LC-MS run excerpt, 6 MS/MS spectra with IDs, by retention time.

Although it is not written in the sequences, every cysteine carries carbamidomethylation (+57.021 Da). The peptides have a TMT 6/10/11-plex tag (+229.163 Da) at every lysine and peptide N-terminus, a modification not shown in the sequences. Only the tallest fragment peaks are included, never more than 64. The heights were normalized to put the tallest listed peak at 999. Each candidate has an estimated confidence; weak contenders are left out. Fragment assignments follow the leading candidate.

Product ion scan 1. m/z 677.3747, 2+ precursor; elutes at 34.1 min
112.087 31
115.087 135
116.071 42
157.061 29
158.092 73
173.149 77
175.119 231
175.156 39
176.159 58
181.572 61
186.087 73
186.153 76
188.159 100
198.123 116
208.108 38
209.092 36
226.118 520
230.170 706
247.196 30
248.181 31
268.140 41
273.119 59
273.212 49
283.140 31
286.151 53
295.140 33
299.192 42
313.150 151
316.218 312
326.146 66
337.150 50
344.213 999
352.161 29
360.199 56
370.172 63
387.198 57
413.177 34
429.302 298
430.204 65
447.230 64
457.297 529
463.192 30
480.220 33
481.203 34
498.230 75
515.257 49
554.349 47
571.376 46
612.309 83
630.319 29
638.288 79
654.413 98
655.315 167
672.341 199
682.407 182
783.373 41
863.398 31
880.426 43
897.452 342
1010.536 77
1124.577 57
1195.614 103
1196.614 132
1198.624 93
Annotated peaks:
y(1)	175.12
y(3)	360.20
y(4)	447.23
y(6)	672.34
y(8)	897.45
y(9)	1010.54
b(1)	344.21
b(2)	457.30
b(3)	554.35
b(4)	682.41
y(1)-NH3	158.09
y(2)-NH3	286.15
y(4)-NH3	430.20
y(6)-NH3	655.32
y(7)-NH3	783.37
y(8)-NH3	880.43
a(1)	316.22
a(2)	429.30
a(4)	654.41
internal GQ	186.09
internal PQ-CO	198.12
internal PQ	226.12
internal QSG	273.12
internal PQS-H2O	295.14
internal PQS	313.15
internal PQSG	370.17
internal PQSGQ	498.23
immonium R-NH3	112.09
whole tag	230.17
Peptide call: NLPQPQSGQR
Estimated confidence: secure
Close rivals: none
Calculated mass: 1352.7364 Da
Precursor error: -1.1 ppm
Explained intensity: 75%
Bond coverage: 7 of 9

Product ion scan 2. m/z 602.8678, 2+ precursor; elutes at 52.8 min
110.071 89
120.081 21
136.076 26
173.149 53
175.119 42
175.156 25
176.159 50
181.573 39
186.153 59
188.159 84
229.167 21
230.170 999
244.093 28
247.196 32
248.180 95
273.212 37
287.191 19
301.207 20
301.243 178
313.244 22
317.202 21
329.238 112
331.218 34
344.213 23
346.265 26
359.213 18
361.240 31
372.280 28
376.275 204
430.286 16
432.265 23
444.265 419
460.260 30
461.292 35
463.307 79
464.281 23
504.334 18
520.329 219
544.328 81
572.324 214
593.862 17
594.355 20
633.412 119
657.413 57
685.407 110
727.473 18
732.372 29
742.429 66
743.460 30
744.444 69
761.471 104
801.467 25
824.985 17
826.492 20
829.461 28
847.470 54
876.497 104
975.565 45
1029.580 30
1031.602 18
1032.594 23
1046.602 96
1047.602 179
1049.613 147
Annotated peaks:
y(1)	376.28
y(2)	463.31
y(3)	520.33
y(4)	633.41
y(5)	761.47
y(6)	876.50
b(1)	329.24
b(2)	444.27
b(3)	572.32
b(4)	685.41
b(5)	742.43
b(6)	829.46
y(5)-H2O	743.46
y(5)-NH3	744.44
a(1)	301.24
a(3)	544.33
a(4)	657.41
a(6)	801.47
precursor-H2O²⁺	593.86
precursor-NH3²⁺	594.36
internal DQ	244.09
whole tag	230.17
Peptide call: VDQLGSK
Estimated confidence: secure
Close rivals: none
Calculated mass: 1203.7229 Da
Precursor error: -1.5 ppm
Explained intensity: 65%
Bond coverage: 6 of 6

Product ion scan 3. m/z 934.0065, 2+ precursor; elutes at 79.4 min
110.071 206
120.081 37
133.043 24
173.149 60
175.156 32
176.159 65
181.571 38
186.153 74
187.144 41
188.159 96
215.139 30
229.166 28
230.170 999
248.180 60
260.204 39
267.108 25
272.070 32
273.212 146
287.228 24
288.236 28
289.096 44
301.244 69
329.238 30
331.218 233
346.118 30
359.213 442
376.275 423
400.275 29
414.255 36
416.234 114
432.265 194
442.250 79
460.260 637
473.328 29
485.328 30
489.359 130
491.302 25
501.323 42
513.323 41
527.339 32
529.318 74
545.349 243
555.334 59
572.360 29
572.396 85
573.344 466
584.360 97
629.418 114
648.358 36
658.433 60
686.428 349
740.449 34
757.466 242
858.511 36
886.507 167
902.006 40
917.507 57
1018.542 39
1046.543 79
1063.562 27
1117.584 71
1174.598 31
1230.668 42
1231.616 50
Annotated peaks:
y(1)	376.28
y(2)	489.36
b(1)	359.21
b(2)	460.26
b(3)	573.34
b(4)	686.43
b(5)	757.47
b(6)	886.51
b(7)	1046.54
b(8)	1174.60
b(9)	1231.62
y(3)-CH4SO	572.40
y(4)-CH4SO	629.42
y(6)-CH4SO	917.51
y(8)-CH4SO	1117.58
y(9)-CH4SO	1230.67
b(2)-H2O	442.25
b(3)-H2O	555.33
a(1)	331.22
a(2)	432.27
a(3)	545.35
a(4)	658.43
a(6)	858.51
a(7)	1018.54
precursor-CH4SO²⁺	902.01
internal TI-CO	187.14
internal TI	215.14
internal CQ	289.10
internal CQG	346.12
immonium C(cam)	133.04
whole tag	230.17
Peptide call: ETILAECQGM(+15.99)IK
Estimated confidence: secure
Close rivals: none
Calculated mass: 1865.9997 Da
Precursor error: -0.6 ppm
Explained intensity: 76%
Bond coverage: 11 of 11

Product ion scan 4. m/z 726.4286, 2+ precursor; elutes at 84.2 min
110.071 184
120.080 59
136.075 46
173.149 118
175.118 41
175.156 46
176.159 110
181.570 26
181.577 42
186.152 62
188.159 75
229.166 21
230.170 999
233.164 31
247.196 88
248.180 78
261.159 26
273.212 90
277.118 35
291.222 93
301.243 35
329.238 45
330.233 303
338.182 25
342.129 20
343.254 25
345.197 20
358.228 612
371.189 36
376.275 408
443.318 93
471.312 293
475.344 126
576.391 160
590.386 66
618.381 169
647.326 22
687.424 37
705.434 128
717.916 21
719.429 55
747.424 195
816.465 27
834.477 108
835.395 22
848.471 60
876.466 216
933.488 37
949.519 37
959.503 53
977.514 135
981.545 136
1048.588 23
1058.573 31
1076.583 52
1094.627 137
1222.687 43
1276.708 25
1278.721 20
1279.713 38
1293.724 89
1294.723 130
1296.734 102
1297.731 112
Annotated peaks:
y(1)	376.28
y(2)	475.34
y(3)	576.39
y(4)	705.43
y(5)	834.48
y(6)	981.55
y(7)	1094.63
b(1)	358.23
b(2)	471.31
b(3)	618.38
b(4)	747.42
b(5)	876.47
b(6)	977.51
b(7)	1076.58
y(4)-H2O	687.42
y(5)-H2O	816.47
b(6)-H2O	959.50
b(7)-H2O	1058.57
a(1)	330.23
a(2)	443.32
a(3)	590.39
a(4)	719.43
a(5)	848.47
a(6)	949.52
a(7)	1048.59
precursor-NH3²⁺	717.92
internal LF-CO	233.16
internal LF	261.16
internal FE	277.12
immonium F	120.08
whole tag	230.17
Peptide call: QLFEETVK
Estimated confidence: secure
Close rivals: none
Calculated mass: 1450.8437 Da
Precursor error: -0.7 ppm
Explained intensity: 71%
Bond coverage: 7 of 7

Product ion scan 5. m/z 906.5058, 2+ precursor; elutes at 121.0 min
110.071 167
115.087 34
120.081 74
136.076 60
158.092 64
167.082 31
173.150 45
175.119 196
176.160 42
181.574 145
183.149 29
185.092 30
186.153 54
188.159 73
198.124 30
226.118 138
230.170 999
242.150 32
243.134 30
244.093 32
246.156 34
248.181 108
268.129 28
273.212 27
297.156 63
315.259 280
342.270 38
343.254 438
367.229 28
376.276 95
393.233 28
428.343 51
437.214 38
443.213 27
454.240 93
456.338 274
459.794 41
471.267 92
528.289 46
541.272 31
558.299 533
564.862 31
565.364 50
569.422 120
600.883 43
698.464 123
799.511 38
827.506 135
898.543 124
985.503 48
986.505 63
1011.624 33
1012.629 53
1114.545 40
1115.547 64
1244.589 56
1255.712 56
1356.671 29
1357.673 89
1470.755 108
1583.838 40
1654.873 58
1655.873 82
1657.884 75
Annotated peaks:
y(1)	175.12
y(2)	246.16
y(4)	471.27
y(5)	558.30
y(9)	985.50
y(10)	1114.55
y(12)	1356.67
b(1)	343.25
b(2)	456.34
b(3)	569.42
b(4)	698.46
b(5)	827.51
b(6)	898.54
b(7)	1011.62
y(1)-NH3	158.09
y(4)-NH3	454.24
y(5)-NH3	541.27
a(1)	315.26
a(2)	428.34
a(5)	799.51
internal SP-H2O	167.08
internal SP	185.09
internal PQ-CO	198.12
internal PQ	226.12
internal LQ	242.15
internal LE	243.13
internal QD	244.09
internal PQA	297.16
internal LEEA	443.21
whole tag	230.17
Peptide call: LLLEEALQDSPQAR
Estimated confidence: secure
Close rivals: none
Calculated mass: 1810.9992 Da
Precursor error: -1.2 ppm
Explained intensity: 67%
Bond coverage: 11 of 13

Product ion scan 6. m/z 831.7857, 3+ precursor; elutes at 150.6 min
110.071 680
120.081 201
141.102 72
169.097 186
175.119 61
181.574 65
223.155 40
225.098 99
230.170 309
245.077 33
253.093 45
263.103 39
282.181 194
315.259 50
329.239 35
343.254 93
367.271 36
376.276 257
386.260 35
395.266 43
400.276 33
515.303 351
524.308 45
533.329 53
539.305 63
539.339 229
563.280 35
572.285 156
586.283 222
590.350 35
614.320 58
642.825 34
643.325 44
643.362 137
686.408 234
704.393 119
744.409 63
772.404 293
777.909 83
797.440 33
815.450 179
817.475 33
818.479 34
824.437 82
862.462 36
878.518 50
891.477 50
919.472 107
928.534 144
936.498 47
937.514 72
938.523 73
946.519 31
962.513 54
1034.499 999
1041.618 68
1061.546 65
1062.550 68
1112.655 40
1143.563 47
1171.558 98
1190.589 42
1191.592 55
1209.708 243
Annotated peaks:
y(1)	376.28
y(2)	539.34
y(3)	686.41
y(4)	815.45
y(5)	928.53
y(6)	1041.62
y(7)	1112.66
y(8)	1209.71
b(1)	343.25
b(2)	400.28
b(3)	515.30
b(4)	643.36
b(5)	772.40
b(6)	919.47
b(7)	1034.50
b(8)	1171.56
b(8)²⁺	586.28
b(9)²⁺	642.83
y(4)-H2O	797.44
a(1)	315.26
a(5)	744.41
a(6)	891.48
a(8)	1143.56
internal PA-CO	141.10
internal PA	169.10
internal DH-CO	225.10
internal DH	253.09
internal FD	263.10
internal LPA	282.18
internal LPAL	395.27
internal PALLE	524.31
immonium H	110.07
immonium F	120.08
whole tag	230.17
b(9)²⁺ isotope	643.33
Peptide call: IGDQEFDHLPALLEFYK
Estimated confidence: secure
Close rivals: none
Calculated mass: 2492.3357 Da
Precursor error: -0.2 ppm
Explained intensity: 78%
Bond coverage: 16 of 16

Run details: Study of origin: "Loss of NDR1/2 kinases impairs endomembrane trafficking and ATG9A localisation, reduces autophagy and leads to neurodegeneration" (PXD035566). Source species: Mus musculus. Experimental condition: strain: C57BL/6J background; material: hippocampus; time: postnatal day 20; extract: total proteome (phospho-enrichment flow-through), high-pH reversed-phase fraction; tmt mix: 5 control and 5 Ndr1/2 double knockout hippocampi; fraction: high-pH fraction 4. Digested with trypsin. Peptides were fragmented with HCD and the spectra were recorded on Orbitrap Eclipse.